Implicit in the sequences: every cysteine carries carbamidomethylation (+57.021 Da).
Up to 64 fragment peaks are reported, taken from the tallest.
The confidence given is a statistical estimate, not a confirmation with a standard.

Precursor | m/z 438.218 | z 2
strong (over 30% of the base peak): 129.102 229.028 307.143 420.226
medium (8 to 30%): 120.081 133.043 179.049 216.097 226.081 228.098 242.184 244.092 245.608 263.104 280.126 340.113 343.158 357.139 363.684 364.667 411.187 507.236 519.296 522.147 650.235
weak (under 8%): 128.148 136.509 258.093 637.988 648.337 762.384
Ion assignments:
179.049: y(1) +C
307.143: y(2) +K
420.226: y(3) +I
519.296: y(4) +V
648.337: y(5) +E
762.384: y(6) +N
228.098: b(2) +[Acetyl]-AN
357.139: b(3) +E
340.113: b(3)-NH3
343.158: NEV internal
133.043: immonium C(cam)
First choice: [Acetyl]-ANEVIKC, very strong
PTMs: acetylation on the N-terminus; Formula: C36H62N10O13S; Calculated monoisotopic mass: 874.4219 Da; Protein's organism: Homo sapiens; Observed mass: 874.421 Da; Order not fixed by the main ion series: none

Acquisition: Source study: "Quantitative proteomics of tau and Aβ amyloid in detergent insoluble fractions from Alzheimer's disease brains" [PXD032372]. Origin (species): Homo sapiens. Recorded for this sample: material: frontal cortex; clinical group: Alzheimer's disease. Digestion enzyme: Lys-N. Setup: Orbitrap Eclipse, HCD.